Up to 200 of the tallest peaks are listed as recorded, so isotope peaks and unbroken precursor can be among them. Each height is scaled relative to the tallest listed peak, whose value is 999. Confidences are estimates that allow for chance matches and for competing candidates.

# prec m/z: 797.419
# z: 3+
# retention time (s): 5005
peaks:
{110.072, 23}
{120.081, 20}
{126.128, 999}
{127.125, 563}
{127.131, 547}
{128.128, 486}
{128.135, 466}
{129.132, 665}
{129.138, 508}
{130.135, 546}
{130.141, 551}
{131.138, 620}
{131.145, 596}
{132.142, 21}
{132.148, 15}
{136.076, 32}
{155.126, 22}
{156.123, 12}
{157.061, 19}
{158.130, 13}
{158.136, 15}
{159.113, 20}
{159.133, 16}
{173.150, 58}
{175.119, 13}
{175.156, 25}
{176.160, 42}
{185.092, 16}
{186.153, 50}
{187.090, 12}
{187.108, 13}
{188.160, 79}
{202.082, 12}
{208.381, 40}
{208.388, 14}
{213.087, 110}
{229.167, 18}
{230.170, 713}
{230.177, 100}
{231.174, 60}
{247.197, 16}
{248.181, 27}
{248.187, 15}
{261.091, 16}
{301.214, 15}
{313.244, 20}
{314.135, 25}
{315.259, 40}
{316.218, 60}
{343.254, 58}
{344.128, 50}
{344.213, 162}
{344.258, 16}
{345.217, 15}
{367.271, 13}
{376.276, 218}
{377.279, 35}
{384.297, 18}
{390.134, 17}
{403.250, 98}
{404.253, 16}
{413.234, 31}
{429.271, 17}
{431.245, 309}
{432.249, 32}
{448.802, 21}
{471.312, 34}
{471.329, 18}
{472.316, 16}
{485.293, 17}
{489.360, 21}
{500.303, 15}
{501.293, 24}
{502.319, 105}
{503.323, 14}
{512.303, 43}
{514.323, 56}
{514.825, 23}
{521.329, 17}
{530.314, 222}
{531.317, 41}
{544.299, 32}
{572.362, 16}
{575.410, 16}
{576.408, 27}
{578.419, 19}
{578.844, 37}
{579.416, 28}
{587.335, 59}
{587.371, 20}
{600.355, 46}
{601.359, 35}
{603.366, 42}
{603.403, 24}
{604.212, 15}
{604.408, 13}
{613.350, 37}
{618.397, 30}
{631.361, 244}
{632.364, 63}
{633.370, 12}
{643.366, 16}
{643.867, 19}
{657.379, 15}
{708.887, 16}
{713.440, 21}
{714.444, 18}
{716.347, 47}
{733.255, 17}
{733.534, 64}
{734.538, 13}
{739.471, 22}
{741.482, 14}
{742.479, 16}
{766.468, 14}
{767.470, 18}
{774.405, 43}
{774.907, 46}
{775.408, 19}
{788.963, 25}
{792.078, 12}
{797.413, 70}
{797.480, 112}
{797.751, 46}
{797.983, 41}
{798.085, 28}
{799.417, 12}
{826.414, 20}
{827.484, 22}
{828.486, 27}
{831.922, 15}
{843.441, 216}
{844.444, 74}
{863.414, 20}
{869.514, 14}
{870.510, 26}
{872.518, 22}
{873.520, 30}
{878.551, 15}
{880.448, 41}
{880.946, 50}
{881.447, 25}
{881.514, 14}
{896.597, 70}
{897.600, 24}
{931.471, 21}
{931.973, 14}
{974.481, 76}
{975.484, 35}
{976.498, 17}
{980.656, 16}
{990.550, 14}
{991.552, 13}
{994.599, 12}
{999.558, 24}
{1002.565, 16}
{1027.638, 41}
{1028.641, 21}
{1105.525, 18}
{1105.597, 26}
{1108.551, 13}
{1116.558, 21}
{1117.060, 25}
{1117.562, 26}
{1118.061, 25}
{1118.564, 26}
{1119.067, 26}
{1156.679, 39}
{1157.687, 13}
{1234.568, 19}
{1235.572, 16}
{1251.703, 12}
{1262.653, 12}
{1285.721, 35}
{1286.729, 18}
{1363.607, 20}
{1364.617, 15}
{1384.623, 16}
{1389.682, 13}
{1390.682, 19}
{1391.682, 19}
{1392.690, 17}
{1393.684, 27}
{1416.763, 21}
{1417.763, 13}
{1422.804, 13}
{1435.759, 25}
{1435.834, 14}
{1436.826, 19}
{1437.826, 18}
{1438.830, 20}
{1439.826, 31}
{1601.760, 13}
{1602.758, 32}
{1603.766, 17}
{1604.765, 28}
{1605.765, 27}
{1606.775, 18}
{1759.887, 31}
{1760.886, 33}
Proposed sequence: [+229.1629]-NSVTPDMMEEMYK[+229.1629]K[+229.1629], 0.99
Formula: C95[13C]12H175N20[15N]3O31S3
Explained intensity: 80%
Backbone bonds with an ion: 13 of 13
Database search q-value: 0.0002
Species: Homo sapiens
Order taken from the database: none
Fragment assignments: 376.28 is y1; 733.53 is y2; 367.27 is y2 2+; 896.60 is y3; 448.80 is y3 2+; 1027.64 is y4; 514.32 is y4 2+; 1156.68 is y5; 578.84 is y5 2+; 1285.72 is y6; 643.37 is y6 2+; 1416.76 is y7; 708.89 is y7 2+; 774.41 is y8 2+; 831.92 is y9 2+; 1759.89 is y10; 880.45 is y10 2+; 344.21 is b1; 431.25 is b2; 530.31 is b3; 631.36 is b4; 843.44 is b6; 974.48 is b7; 1105.53 is b8; 1234.57 is b9; 1363.61 is b10; 413.23 is b2-H2O; 512.30 is b3-H2O; 613.35 is b4-H2O; 826.41 is b6-NH3; 316.22 is a1; 403.25 is a2; 502.32 is a3; 603.37 is a4; 797.41 is precursor 3+; 159.11 is int SV-CO; 185.09 is int PD-CO; 187.11 is int SV; 213.09 is int PD; 261.09 is int ME; 314.14 is int TPD; 344.13 is int PDM; 390.13 is int MEE; 521.33 is int YK[+229.1629]; 604.21 is int PDMME; 733.26 is int PDMMEE; 136.08 is imm Y; 230.17 is intact tag; 126.13 is reporter ion; 127.13 is reporter ion; 127.13 is reporter ion; 128.13 is reporter ion; 128.14 is reporter ion; 129.13 is reporter ion; 129.14 is reporter ion; 130.14 is reporter ion; 130.14 is reporter ion; 131.14 is reporter ion; 131.15 is reporter ion; 132.14 is reporter ion isotope; 132.15 is reporter ion isotope; 231.17 is intact tag isotope; 345.22 is b1 isotope; 377.28 is y1 isotope; 404.25 is a2 isotope; 432.25 is b2 isotope; 503.32 is a3 isotope; 514.83 is y4 2+ isotope; 531.32 is b3 isotope; 632.36 is b4 isotope; 633.37 is b4 2nd isotope; 643.87 is y6 2+ isotope; 734.54 is y2 isotope; 774.91 is y8 2+ isotope; 775.41 is y8 2+ 2nd isotope; 797.75 is precursor 3+ isotope; 798.09 is precursor 3+ 2nd isotope; 844.44 is b6 isotope; 880.95 is y10 2+ isotope; 881.45 is y10 2+ 2nd isotope; 897.60 is y3 isotope; 975.48 is b7 isotope; 1028.64 is y4 isotope; 1157.69 is y5 isotope; 1235.57 is b9 isotope; 1286.73 is y6 isotope; 1364.62 is b10 isotope; 1417.76 is y7 isotope; 1760.89 is y10 isotope
Apparently also in the isolation window: [+229.1629]-LQELNYNLK[+229.1629] (2+, m/z 796.98): 471.31 is b2; 489.36 is y2; 600.36 is b3; 603.40 is y3; 713.44 is b4; 766.47 is y4; 827.48 is b5; 990.55 is b6

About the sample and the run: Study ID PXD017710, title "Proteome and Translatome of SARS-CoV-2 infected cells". Source organism: Homo sapiens. Proteins were cut into peptides with trypsin. The peptide ions were fragmented by HCD; the mass spectrometer was Q Exactive HF.